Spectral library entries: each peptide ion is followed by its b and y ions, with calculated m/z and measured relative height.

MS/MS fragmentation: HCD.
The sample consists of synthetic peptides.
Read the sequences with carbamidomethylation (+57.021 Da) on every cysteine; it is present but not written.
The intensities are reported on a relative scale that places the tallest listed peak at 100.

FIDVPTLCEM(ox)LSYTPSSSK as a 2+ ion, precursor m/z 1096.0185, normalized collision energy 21
  261.16|5 "b2+"
  321.18|2 "y3+"
  376.19|28 "b3+"
  408.21|2 "y4+"
  475.26|25 "b4+"
  505.26|24 "y5+"
  572.31|2 "b5+"
  606.31|14 "y6+"
  673.36|3 "b6+"
  769.37|4 "y7+"
  786.44|7 "b7+"
  856.40|9 "y8+"
  858.89|100 "y15++"
  908.43|19 "y16++"
  946.47|3 "b8+"
  965.94|7 "y17++"
  969.49|2 "y9+"
  1075.51|3 "b9+"
  1116.52|3 "y10+"
  1222.55|2 "b10+"
  1245.57|6 "y11+"
  1335.63|3 "b11+"
  1405.60|16 "y12+"
  1518.68|4 "y13+"
  1585.73|6 "b13+"
  1619.73|3 "y14+"
  1686.78|10 "b14+"
  1716.78|62 "y15+"
  1930.88|2 "y17+"

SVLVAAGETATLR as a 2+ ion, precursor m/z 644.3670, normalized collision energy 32
  175.12|5 "y1+"
  187.11|45 "b2+"
  288.20|2 "y2+"
  300.19|61 "b3+"
  374.20|1 "y7++"
  389.25|4 "y3+"
  399.26|11 "b4+"
  409.72|1 "y8++"
  445.24|1 "y9++"
  460.29|5 "y4+"
  470.30|5 "b5+"
  494.77|1 "y10++"
  541.33|1 "b6+"
  551.32|1 "y11++"
  561.34|13 "y5+"
  598.36|1 "b7+"
  690.38|9 "y6+"
  727.40|1 "b8+"
  747.40|58 "y7+"
  818.44|58 "y8+"
  889.47|100 "y9+"
  988.54|32 "y10+"
  1101.63|11 "y11+"

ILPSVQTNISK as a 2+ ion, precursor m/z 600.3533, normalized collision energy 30
  147.11|2 "y1+"
  227.18|9 "b2+"
  234.14|4 "y2+"
  345.69|1 "y6++"
  347.23|1 "y3+"
  395.23|1 "y7++"
  461.27|2 "y4+"
  487.27|100 "y9++"
  543.81|4 "y10++"
  562.32|5 "y5+"
  690.38|8 "y6+"
  789.45|11 "y7+"
  876.48|15 "y8+"
  973.53|38 "y9+"
  1086.62|1 "y10+"

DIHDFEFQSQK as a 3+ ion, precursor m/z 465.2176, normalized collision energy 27
  147.11|17 "y1+"
  229.12|1 "b2+"
  241.11|3 "b4++"
  245.63|3 "y4++"
  275.17|8 "y2+"
  314.64|1 "b5++"
  319.17|15 "y5++"
  362.20|69 "y3+"
  366.18|15 "b3+"
  379.16|10 "b6++"
  452.70|5 "b7++"
  481.20|47 "b4+"
  490.26|56 "y4+"
  583.27|8 "y9++"
  628.27|48 "b5+"
  637.33|55 "y5+"
  757.32|100 "b6+"
  766.37|4 "y6+"
  904.38|13 "b7+"
  1032.44|1 "b8+"

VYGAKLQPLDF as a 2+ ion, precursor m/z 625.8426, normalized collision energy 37
  166.09|100 "y1+"
  263.14|46 "b2+"
  281.11|70 "y2+"
  320.16|35 "b3+"
  391.20|26 "b4+"
  394.20|5 "y3+"
  491.25|53 "y4+"
  519.29|14 "b5+"
  619.31|7 "y5+"
  632.38|33 "b6+"
  760.44|74 "b7+"
  860.49|6 "y7+"
  970.57|7 "b9+"
  988.55|24 "y9+"
  1085.60|5 "b10+"
  1151.61|7 "y10+"

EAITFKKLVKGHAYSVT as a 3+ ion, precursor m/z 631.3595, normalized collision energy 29
  120.07|93 "y1+"
  201.09|51 "b2+"
  219.13|21 "y2+"
  306.17|4 "y3+"
  314.17|11 "b3+"
  415.22|10 "b4+"
  665.90|9 "y12++"
  676.91|11 "b12++"
  712.42|24 "b13++"
  739.43|8 "y13++"
  789.95|31 "y14++"
  793.96|31 "b14++"
  837.47|100 "b15++"
  846.50|14 "y15++"
  862.44|5 "y8+"
  882.01|4 "y16++"
  887.01|51 "b16++"
  931.56|4 "b8+"
  1030.63|7 "b9+"
  1202.69|5 "y11+"

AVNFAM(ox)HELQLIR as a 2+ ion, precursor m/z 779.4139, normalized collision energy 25
  171.11|5 "b2+"
  175.12|24 "y1+"
  285.16|21 "b3+"
  288.20|9 "y2+"
  401.29|9 "y3+"
  432.22|10 "b4+"
  503.26|9 "b5+"
  529.35|14 "y4+"
  563.81|10 "y9++"
  637.34|28 "y10++"
  642.43|13 "y5+"
  650.30|4 "b6+"
  694.36|100 "y11++"
  743.90|10 "y12++"
  771.47|19 "y6+"
  787.36|6 "b7+"
  908.53|33 "y7+"
  916.40|5 "b8+"
  1029.48|9 "b9+"
  1055.57|16 "y8+"
  1126.60|25 "y9+"
  1157.54|12 "b10+"
  1270.62|5 "b11+"
  1383.71|7 "b12+"